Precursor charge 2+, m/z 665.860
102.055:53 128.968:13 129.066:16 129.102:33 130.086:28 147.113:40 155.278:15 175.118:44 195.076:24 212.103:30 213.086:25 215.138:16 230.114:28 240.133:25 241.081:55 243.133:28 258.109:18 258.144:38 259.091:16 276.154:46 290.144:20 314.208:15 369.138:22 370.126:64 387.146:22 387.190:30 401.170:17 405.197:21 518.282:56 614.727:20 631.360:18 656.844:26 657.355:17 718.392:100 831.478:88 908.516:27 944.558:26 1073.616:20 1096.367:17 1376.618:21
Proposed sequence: QEEILSILEEK (0.99)
PTMs: none | Elemental formula: C58H99N13O22 | Calculated mass: 1329.7028 Da | Explained intensity: 77% | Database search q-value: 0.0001 | Protein match: Protein prune homolog 2 (PRUNE2, Q8WUY3) | Location: 188-198 | Measured neutral mass: 1329.705 Da | Order taken from the database: Q1-E2
Assignments:
- immonium E, 102.055
- y1-H2O, 129.102
- y1-NH3, 130.086
- y1, 147.113
- int(EI-CO), 215.138
- a2, 230.114
- b2-NH3, 241.081
- int(EI), 243.133
- b2, 258.109
- y2-H2O, 258.144
- int(EE), 259.091
- y2, 276.154
- int(ILS), 314.208
- b3-H2O, 369.138
- b3-NH3, 370.126
- b3, 387.146
- y3-H2O, 387.190
- y3, 405.197
- y4, 518.282
- y5, 631.360
- precursor-H2O^2, 656.844
- precursor-NH3^2, 657.355
- y6, 718.392
- y7, 831.478
- b8-H2O, 908.516
- y8, 944.558
- y9, 1073.616

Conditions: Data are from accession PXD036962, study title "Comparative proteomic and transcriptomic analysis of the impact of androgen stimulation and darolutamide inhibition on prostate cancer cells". The sample analysed here came from Homo sapiens. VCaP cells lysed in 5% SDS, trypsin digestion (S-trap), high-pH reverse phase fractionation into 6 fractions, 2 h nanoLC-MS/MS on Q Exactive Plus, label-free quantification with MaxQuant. Conditions of this sample: strain: VCaP; material: prostate cancer cell line. Protease: trypsin. The fragmentation method was HCD, and the measurements were made on Q Exactive Plus.